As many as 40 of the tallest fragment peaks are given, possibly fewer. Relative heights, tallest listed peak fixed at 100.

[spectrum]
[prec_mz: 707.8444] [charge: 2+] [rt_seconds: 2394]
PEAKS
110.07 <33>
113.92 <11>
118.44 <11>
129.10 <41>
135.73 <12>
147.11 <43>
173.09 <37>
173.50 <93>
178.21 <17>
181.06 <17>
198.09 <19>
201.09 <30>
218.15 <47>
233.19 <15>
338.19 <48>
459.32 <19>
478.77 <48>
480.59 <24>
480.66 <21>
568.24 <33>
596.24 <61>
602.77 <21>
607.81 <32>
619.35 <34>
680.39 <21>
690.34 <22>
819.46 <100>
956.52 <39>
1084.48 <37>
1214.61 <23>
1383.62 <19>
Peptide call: AEEEHLSSSGGLAK (90%)
Modified residues: none; Precursor mass error: +0.5 ppm; Intensity explained: 67%; Backbone bonds with an ion: 7 of 13; Taxon: Homo sapiens; Order not shown by the fragments: A1-E2, L6-S7, S8-G11
Peak identities: 110.07 H immonium, 129.10 y1-H2O, 147.11 y1, 173.09 a2, 201.09 b2, 218.15 y2, 338.19 internal-HLS, 478.77 y10++, 568.24 a5, 596.24 b5, 607.81 y12++, 619.35 y7, 819.46 y9, 956.52 y10, 1084.48 b11, 1214.61 y12

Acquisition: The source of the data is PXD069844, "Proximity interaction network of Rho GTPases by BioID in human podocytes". Taxon: Homo sapiens. Sample conditions: material: immortalized podocytes, streptavidin pulldown; treatment: BioID bait Cdc42; genotype: wild type. Enzymatic digestion was performed using trypsin. Instrument | Orbitrap Fusion.